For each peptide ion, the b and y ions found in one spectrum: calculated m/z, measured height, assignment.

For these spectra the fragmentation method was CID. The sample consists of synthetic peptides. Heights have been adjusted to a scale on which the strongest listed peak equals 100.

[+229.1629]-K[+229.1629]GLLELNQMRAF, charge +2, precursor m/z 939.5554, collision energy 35
393.224 ; intensité 3 y3
524.265 ; intensité 7 y4
556.876 ; intensité 8 b6++
561.292 ; intensité 2 y9++
587.428 ; intensité 67 b1
613.897 ; intensité 31 b7++
644.450 ; intensité 18 b2
646.345 ; intensité 3 y11++
652.324 ; intensité 10 y5
677.927 ; intensité 78 b8++
743.447 ; intensité 38 b9++
757.534 ; intensité 38 b3
766.366 ; intensité 19 y6
821.497 ; intensité 82 b10++
857.016 ; intensité 83 b11++
870.618 ; intensité 42 b4
879.451 ; intensité 100 y7
999.660 ; intensité 90 b5
1008.493 ; intensité 23 y8
1112.744 ; intensité 24 b6
1121.577 ; intensité 24 y9
1226.787 ; intensité 24 b7
1234.661 ; intensité 11 y10
1291.683 ; intensité 78 y11
1354.846 ; intensité 16 b8
1485.886 ; intensité 12 b9

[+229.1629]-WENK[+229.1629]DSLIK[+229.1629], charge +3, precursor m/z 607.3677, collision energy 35
376.276 ; intensité 13 y1
416.250 ; intensité 4 b1
489.360 ; intensité 9 y2
508.800 ; intensité 6 b4++
545.292 ; intensité 9 b2
566.314 ; intensité 100 b5++
581.384 ; intensité 4 y6++
602.444 ; intensité 3 y3
609.830 ; intensité 1 b6++
638.405 ; intensité 19 y7++
659.335 ; intensité 2 b3
666.372 ; intensité 15 b7++
689.476 ; intensité 40 y4
702.927 ; intensité 11 y8++
722.914 ; intensité 16 b8++
804.503 ; intensité 4 y5
1131.620 ; intensité 1 b5

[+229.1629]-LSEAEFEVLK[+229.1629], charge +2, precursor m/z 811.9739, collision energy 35
343.254 ; intensité 39 b1
376.276 ; intensité 84 y1
430.286 ; intensité 25 b2
489.360 ; intensité 78 y2
532.813 ; intensité 3 y7++
559.329 ; intensité 82 b3
588.428 ; intensité 77 y3
630.366 ; intensité 43 b4
717.471 ; intensité 46 y4
759.409 ; intensité 96 b5
864.539 ; intensité 84 y5
906.477 ; intensité 42 b6
993.582 ; intensité 43 y6
1035.520 ; intensité 100 b7
1064.619 ; intensité 74 y7
1134.588 ; intensité 79 b8
1193.661 ; intensité 22 y8
1247.672 ; intensité 58 b9
1280.694 ; intensité 79 y9

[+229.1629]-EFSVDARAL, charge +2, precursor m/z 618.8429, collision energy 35
359.213 ; intensité 4 b1
430.277 ; intensité 85 y4
506.281 ; intensité 2 b2
517.777 ; intensité 9 b7++
545.304 ; intensité 2 y5
553.296 ; intensité 4 b8++
593.313 ; intensité 2 b3
692.382 ; intensité 3 b4
731.405 ; intensité 2 y7
807.409 ; intensité 100 b5
878.446 ; intensité 7 b6

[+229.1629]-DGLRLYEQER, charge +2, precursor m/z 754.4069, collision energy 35
345.197 ; intensité 9 b1
432.220 ; intensité 8 y3
474.279 ; intensité 1 b6++
561.263 ; intensité 2 y4
582.312 ; intensité 100 y9++
602.830 ; intensité 3 b8++
667.351 ; intensité 7 b9++
671.404 ; intensité 2 b4
724.326 ; intensité 53 y5
837.410 ; intensité 5 y6
947.551 ; intensité 2 b6
1076.594 ; intensité 9 b7
1163.617 ; intensité 8 y9
1204.652 ; intensité 1 b8
1333.695 ; intensité 13 b9

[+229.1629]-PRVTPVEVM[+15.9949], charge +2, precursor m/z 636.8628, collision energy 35
265.122 ; intensité 8 y2
504.806 ; intensité 44 b7++
554.340 ; intensité 100 b8++
582.393 ; intensité 8 b3
590.285 ; intensité 8 y5
683.440 ; intensité 12 b4
879.561 ; intensité 16 b6
1008.604 ; intensité 28 b7
1107.672 ; intensité 16 b8

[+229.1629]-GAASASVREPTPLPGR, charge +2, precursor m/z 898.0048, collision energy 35
287.192 ; intensité 3 b1
329.193 ; intensité 9 y3
358.229 ; intensité 7 b2
429.266 ; intensité 9 b3
516.298 ; intensité 10 b4
529.793 ; intensité 3 b9++
539.330 ; intensité 14 y5
561.325 ; intensité 1 y10++
578.320 ; intensité 1 b10++
587.335 ; intensité 9 b5
604.841 ; intensité 3 y11++
628.843 ; intensité 3 b11++
640.378 ; intensité 4 y6
674.367 ; intensité 9 b6
677.370 ; intensité 4 b12++
683.875 ; intensité 4 y13++
719.394 ; intensité 28 y14++
733.912 ; intensité 29 b13++
737.430 ; intensité 100 y7
754.913 ; intensité 10 y15++
773.435 ; intensité 13 b7
782.438 ; intensité 9 b14++
810.949 ; intensité 28 b15++
866.473 ; intensité 93 y8
929.537 ; intensité 19 b8
1022.574 ; intensité 6 y9
1058.579 ; intensité 74 b9
1121.643 ; intensité 3 y10
1155.632 ; intensité 3 b10
1208.675 ; intensité 3 y11
1256.680 ; intensité 12 b11
1279.712 ; intensité 3 y12
1437.781 ; intensité 3 y14
1466.816 ; intensité 26 b13
1620.891 ; intensité 19 b15